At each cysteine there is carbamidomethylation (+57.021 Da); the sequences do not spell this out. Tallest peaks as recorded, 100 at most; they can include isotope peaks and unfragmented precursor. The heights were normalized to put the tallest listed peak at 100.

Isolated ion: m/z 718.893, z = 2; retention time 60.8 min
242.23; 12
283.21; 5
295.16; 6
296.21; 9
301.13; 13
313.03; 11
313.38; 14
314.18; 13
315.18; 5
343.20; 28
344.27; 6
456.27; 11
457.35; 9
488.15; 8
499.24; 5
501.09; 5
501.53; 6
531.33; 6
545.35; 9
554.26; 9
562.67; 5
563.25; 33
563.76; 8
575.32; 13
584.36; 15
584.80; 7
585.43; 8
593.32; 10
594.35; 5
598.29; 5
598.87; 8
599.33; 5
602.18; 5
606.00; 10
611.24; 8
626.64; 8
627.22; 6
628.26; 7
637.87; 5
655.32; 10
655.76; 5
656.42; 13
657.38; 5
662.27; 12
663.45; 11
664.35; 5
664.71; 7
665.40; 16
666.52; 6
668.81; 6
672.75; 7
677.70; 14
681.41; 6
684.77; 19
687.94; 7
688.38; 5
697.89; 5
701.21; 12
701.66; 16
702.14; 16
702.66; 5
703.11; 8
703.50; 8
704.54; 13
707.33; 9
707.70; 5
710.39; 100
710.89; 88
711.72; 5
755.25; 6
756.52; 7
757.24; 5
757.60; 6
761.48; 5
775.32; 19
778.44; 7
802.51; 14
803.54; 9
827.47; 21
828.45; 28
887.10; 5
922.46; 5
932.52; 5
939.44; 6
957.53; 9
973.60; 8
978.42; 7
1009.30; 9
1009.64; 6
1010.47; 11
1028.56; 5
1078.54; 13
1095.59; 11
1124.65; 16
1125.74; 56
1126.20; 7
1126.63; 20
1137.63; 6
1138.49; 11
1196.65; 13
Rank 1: QLAPAEATAQLPAR
Probability correct: 99%
Modifications: none
Chemical formula: C62H105N19O20
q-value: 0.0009
Measured neutral mass: 1435.771 Da
Order not fixed by the main ion series: Q1-L2, P4-E6, P12-R14
Assignments: 343.20 = y3, 456.27 = y4, 584.36 = y5, 655.32 = y6, 756.52 = y7, 827.47 = y8, 1124.65 = y11, 563.25 = y11^2+, 598.29 = y12^2+, 242.23 = b2, 681.41 = b7, 1009.64 = y10-18, 295.16 = b3-18, 296.21 = b3-17, 593.32 = b6-17, 710.39 = p-18^2+, 594.35 = b6-17 isotope

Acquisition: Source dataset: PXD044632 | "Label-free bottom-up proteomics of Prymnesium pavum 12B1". The sample derives from Prymnesium parvum. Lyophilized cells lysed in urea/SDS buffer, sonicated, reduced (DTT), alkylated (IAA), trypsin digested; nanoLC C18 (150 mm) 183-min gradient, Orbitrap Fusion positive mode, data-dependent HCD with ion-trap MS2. The protease here was trypsin. These are CID spectra acquired on Orbitrap Fusion. Expect fragment mass errors of up to 0.5 m/z.